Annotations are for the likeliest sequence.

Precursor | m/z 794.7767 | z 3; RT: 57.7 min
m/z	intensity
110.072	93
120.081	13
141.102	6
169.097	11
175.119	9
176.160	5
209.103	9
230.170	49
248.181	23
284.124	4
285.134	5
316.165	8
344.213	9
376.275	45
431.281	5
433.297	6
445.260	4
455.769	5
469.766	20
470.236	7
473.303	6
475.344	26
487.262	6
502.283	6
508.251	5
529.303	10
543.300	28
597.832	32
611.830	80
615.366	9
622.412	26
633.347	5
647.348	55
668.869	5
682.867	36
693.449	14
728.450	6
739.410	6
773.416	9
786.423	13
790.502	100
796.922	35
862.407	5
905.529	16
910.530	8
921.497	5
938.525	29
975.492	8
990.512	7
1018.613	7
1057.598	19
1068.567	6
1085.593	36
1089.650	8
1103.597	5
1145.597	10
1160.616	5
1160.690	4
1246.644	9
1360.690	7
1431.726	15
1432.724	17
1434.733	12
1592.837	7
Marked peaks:
- y1 +K[TMT6plex], 376.275
- y2 +V, 475.344
- y3 +F, 622.412
- y4 +A, 693.449
- y5 +P, 790.502
- y6 +D, 905.529
- y7 +L, 1018.613
- y8 +A, 1089.650
- y9 +A, 1160.690
- b2 +[TMT6plex]-SR, 473.303
- b7, 938.525
- b7^2, 469.766
- b8 +F, 1085.593
- b8^2, 543.300
- b9^2 +H, 611.830
- b10^2 +A, 647.348
- b11^2 +A, 682.867
- b12^2 +L, 739.410
- b13 +D, 1592.837
- b13^2, 796.922
- b7-17, 921.497
- b8-17, 1068.567
- a7, 910.530
- a8, 1057.598
- internal PA-28, 141.102
- internal PA, 169.097
- internal HA, 209.103
- internal DPA, 284.124
- internal FH, 285.134
- internal PAF, 316.165
- imm(H), 110.072
- imm(F), 120.081
- whole tag, 230.170
Ranking: {"[TMT6plex]-SRPAPAEFHAALDPAFVK[TMT6plex]": "secure"}
Modified residues: a TMT 6/10/11-plex tag on the N-terminus and a TMT 6/10/11-plex tag on K18 | Molecular formula: C105[13C]8H174N26[15N]2O28 | Precursor error: -7.5 ppm | Intensity explained: 75% | Backbone bonds with an ion: 12 of 17 | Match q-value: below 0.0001 | Species: Equus caballus | Observed mass: 2381.308 Da | Residues the ladder does not order: S1-R2, P3-E7

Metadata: Organism: Equus caballus. Protease used: trypsin. Instrument = Q Exactive HF.